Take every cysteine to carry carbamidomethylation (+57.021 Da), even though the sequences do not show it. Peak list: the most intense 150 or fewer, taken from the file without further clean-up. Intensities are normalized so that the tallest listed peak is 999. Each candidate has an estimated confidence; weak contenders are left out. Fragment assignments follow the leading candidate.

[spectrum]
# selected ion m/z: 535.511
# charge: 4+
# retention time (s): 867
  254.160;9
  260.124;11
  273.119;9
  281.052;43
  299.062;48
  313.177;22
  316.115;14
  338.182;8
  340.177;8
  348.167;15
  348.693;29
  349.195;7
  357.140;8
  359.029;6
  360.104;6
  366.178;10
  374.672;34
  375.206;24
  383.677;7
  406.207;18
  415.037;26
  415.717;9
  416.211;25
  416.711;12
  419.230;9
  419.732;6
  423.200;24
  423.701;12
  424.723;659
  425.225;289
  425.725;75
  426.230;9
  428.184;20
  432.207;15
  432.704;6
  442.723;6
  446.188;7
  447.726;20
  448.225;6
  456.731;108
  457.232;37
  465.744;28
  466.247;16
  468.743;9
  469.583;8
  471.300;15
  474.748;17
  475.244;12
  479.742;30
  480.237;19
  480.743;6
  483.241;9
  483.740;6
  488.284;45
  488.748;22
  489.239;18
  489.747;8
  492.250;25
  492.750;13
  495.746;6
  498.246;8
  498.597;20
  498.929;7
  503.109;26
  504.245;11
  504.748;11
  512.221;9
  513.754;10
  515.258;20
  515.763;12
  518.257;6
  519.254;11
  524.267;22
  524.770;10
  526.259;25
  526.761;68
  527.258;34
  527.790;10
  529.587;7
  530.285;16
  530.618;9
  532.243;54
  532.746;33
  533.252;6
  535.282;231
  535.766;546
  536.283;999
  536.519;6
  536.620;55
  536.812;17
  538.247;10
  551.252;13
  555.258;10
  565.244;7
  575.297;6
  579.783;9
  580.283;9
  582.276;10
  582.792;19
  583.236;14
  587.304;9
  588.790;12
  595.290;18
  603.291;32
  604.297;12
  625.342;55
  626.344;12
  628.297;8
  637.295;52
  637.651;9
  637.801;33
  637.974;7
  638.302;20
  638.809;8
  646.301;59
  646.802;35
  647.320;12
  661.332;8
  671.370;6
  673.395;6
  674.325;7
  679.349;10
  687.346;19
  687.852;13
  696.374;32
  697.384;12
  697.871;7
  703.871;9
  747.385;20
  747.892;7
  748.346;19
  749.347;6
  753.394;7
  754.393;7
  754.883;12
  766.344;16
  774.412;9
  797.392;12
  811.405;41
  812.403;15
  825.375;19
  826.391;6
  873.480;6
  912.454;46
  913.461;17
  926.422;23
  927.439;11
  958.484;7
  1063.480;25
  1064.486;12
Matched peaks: y3 +EAR (375.206) | y5 +GY (595.290) | y7 2+ +PR (424.723) | y10 2+ +AED (582.276) | y12 2+ +PL (687.346) | y16 3+ (637.651) | b3 +EVH (366.178) | b6 +ERD (766.344) | b6 2+ (383.677) | b7 2+ +P (432.207) | b8 2+ +L (488.748) | b9 2+ +A (524.267) | b10 2+ +E (588.790) | b11 2+ +D (646.301) | y7-H2O 2+ (415.717) | y7-NH3 2+ (416.211) | y9-NH3 2+ (538.247) | b3-H2O (348.167) | b6-H2O (748.346) | b6-H2O 2+ (374.672) | b7-H2O 2+ (423.200) | b8-H2O (958.484) | b8-H2O 2+ (479.742) | b8-NH3 2+ (480.237) | b9-H2O 2+ (515.258) | b10-H2O 2+ (579.783) | b10-NH3 2+ (580.283) | b11-H2O 2+ (637.295) | a3 (338.182) | internal PR (254.160) | internal AED (316.115) | internal PRGYE (603.291) | internal PRGYEA (674.325) | y7-NH3 2+ isotope (416.711) | b7-H2O 2+ isotope (423.701) | y7 2+ isotope (425.225) | y7 2+ 2nd isotope (425.725) | y7 2+ 3rd isotope (426.230) | b7 2+ isotope (432.704) | b8-NH3 2+ isotope (480.743) | b9-H2O 2+ isotope (515.763) | b9 2+ isotope (524.770) | internal PRGYE isotope (604.297) | b11-H2O 2+ isotope (637.801) | b11-H2O 2+ 2nd isotope (638.302) | b11-H2O 2+ 3rd isotope (638.809) | b11 2+ isotope (646.802) | y12 2+ isotope (687.852) | b6-H2O isotope (749.347)
Peptide: EVHERDPLAEDPRGYEAR
Match confidence: 99%
Mods: none
Calculated mass: 2138.0141 Da
Share of listed intensity explained: 34%
Bonds covered: 10 of 17
Protein match: N-acetyltransferase domain-containing protein (MXAN_1267, Q1DCU9)
Protein positions: 183-200
Neutral mass: 2138.015 Da

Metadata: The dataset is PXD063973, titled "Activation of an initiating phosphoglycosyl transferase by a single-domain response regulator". Source organism: Myxococcus xanthus DK 1622. Sample conditions: strain: DK1622 background; material: cells. enzyme=trypsin. Run on Orbitrap Exploris 480, fragmented with HCD.